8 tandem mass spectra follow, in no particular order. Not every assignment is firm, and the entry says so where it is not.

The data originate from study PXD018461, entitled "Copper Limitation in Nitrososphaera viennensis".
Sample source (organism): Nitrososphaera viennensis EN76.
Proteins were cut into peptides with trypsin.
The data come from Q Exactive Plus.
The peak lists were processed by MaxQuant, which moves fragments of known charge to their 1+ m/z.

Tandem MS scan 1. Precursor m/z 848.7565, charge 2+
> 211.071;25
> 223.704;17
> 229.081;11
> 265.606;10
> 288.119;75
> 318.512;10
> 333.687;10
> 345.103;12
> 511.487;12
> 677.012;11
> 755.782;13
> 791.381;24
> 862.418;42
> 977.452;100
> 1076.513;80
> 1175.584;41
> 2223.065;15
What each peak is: none made
Best match: none found

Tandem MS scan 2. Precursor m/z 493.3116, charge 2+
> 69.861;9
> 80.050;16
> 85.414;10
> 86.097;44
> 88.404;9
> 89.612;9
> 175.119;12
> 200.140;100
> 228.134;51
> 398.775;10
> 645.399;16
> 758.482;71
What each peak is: 175.119 is y(1) +R, 645.399 is y(6), 758.482 is y(7) +L, 228.134 is b(2) +NI, 200.140 is a(2), 86.097 is imm. L/I
Best match: NILSIAAKR [medium, 75%]

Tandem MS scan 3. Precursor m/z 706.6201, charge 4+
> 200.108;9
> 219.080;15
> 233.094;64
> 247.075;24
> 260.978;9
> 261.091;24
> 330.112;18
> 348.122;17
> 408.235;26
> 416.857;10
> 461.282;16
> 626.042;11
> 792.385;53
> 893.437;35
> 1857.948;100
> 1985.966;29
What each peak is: none made
Best match: unknown

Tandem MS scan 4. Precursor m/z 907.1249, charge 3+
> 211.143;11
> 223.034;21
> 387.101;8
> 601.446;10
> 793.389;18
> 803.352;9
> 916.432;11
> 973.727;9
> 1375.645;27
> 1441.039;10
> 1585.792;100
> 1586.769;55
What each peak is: none made
Best match: unknown

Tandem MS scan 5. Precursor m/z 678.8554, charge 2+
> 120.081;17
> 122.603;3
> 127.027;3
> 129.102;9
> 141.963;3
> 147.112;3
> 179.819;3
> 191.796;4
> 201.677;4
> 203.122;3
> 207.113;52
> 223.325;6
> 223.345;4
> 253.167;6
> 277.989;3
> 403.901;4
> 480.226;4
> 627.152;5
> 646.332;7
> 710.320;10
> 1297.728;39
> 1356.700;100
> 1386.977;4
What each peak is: none made
Best match: unknown

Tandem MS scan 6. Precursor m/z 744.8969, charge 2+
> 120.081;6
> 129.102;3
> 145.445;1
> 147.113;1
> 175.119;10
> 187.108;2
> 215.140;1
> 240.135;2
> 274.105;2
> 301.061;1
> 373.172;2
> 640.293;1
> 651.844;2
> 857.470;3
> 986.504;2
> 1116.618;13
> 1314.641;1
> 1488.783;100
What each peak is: 175.119 is y(1) +R, 1116.618 is y(9), 651.844 is y(11)++ +AD, 187.108 is b(2) +VS, 373.172 is b(4) +AD, 857.470 is y(7)-NH3, 986.504 is y(8)-NH3, 240.135 is b(3)-H2O, 1488.783 is p, 274.105 is int. SAD
Best match: VSADLEIAEVMRR [fairly high, 85%]
Calculated mass: 1487.7766 Da
Precursor mass error: +1.8 ppm
Cleavages seen: 3 of 12

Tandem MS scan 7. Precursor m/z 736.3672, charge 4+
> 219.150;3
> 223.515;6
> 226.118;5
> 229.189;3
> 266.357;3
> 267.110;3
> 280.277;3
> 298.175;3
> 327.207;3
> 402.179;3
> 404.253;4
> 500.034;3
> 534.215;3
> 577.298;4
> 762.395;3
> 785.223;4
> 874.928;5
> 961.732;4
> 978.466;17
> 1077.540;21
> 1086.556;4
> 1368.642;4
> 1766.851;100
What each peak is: none made
Best match: no peptide assigned

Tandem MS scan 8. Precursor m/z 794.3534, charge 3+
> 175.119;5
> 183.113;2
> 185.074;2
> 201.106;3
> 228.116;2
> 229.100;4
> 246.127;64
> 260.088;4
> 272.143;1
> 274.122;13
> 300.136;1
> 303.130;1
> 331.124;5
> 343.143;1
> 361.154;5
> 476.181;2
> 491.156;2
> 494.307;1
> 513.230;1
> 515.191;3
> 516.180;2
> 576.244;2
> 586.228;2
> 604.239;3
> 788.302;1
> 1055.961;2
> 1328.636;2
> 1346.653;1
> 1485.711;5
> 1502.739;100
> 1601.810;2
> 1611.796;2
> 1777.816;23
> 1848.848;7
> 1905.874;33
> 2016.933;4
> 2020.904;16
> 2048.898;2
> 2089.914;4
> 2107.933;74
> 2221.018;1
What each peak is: none made
Best match: unassigned